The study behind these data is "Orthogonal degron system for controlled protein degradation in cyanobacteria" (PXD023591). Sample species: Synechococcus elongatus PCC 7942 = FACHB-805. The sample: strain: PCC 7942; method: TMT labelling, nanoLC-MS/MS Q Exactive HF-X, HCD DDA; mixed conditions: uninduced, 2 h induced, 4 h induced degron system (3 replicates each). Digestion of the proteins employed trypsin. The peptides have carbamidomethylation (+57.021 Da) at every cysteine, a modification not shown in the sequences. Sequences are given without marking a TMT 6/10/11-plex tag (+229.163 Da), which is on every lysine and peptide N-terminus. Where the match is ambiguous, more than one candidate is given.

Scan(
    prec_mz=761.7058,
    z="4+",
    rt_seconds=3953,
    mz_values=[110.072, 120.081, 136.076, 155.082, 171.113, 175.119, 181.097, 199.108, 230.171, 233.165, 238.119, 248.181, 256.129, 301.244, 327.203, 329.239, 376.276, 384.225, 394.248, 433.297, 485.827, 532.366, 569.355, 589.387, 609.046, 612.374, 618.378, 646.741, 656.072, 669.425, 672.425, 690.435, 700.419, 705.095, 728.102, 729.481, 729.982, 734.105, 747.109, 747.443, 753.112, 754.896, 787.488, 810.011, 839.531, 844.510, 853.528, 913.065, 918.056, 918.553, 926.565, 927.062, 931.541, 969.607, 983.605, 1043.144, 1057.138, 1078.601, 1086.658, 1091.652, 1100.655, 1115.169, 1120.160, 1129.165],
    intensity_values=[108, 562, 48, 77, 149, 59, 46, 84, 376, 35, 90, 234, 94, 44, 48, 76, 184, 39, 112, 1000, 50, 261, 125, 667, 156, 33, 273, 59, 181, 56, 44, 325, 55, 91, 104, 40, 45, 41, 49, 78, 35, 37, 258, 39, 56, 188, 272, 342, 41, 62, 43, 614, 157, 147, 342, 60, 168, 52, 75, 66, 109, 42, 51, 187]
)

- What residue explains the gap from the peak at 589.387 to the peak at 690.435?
  Difference 101.048, in line with threonine (T) (residue mass 101.048).

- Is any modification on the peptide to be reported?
  No, nothing to report.

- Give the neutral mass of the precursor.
  Evaluating 4 × (m/z − 1.00728) gives 3042.794 Da.

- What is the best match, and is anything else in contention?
  VGLKNPNRPIASFIFSGPTGVGK (99%)

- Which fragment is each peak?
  {"y2+": 433.297, "y4+": 589.387, "b13++": 927.062, "imm(F)": 120.081, "intact tag": 230.171, "b14++": 983.605, "y5+": 690.435, "b13+++": 618.378, "b12++": 853.528, "y3+": 532.366, "y6+": 787.488, "y7+": 844.510, "b17++": 1129.165, "y1+": 376.276, "b14+++": 656.072, "b15++": 1057.138, "y8+": 931.541, "internal GL": 171.113, "b12+++": 569.355, "y6++": 394.248, "b16++": 1100.655, "internal GPT": 256.129, "b15+++": 705.095, "internal GPT-H2O": 238.119, "internal PT": 199.108, "internal GP": 155.082, "b1+": 329.239, "b16-H2O++": 1091.652, "b13-NH3++": 918.553, "b8++": 669.425, "y9+": 1078.601, "b17-H2O++": 1120.160, "b5++": 485.827, "internal PT-H2O": 181.097, "a1+": 301.244, "y5-H2O+": 672.425, "b13-H2O++": 918.056, "b16+++": 734.105, "b11++": 810.011, "b17+++": 753.112}

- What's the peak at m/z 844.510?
  Identity of m/z 844.510: y7+ - the last 7 residues (GPTGVGK), charge 1+.